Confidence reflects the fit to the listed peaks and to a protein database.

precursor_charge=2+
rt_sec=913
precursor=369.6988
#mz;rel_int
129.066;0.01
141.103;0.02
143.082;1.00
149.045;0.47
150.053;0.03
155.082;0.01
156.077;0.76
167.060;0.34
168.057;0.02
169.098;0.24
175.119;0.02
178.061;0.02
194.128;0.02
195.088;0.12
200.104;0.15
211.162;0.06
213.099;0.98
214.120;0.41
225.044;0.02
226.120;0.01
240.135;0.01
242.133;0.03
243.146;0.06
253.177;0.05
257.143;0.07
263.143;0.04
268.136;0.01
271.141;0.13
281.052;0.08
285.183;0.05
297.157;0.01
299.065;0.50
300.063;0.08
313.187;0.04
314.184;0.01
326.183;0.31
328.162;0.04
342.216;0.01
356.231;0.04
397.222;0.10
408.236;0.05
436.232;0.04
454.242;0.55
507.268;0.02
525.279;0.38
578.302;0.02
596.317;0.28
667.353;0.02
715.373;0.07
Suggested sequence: AAAAGAIGH (prob. 0.99)
Modifications: none | Chemical formula: C31H51N11O10 | Monoisotopic mass: 737.3820 Da | Error: +1.4 ppm | Bond coverage: 8 of 8 | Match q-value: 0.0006 | From protein: ATP synthase subunit beta (atpD, Q57B88) | Taxon: Brucella abortus | Peptide ends: one end was not made by the enzyme | Order taken from the database: none
Ion assignments: 129.07 [int AG], 143.08 [b(2)], 156.08 [y(1)], 195.09 [y(2)-H2O], 200.10 [int AAG], 213.10 [y(2)], 214.12 [b(3)], 263.14 [y(6) 2+], 271.14 [int AAAG], 313.19 [int AGAI], 326.18 [y(3)], 397.22 [y(4)], 454.24 [y(5)], 525.28 [y(6)], 596.32 [y(7)], 667.35 [y(8)]

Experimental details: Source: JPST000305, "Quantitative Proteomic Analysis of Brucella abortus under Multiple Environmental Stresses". The sample was prepared from Brucella abortus. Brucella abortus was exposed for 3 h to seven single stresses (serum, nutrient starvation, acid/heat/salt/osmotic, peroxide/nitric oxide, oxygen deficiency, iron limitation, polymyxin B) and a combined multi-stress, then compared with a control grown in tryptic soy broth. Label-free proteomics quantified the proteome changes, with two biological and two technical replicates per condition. The sample: strain: 104-M; material: cells. Peptides were produced with trypsin as the protease. Instrument for these spectra: Q Exactive.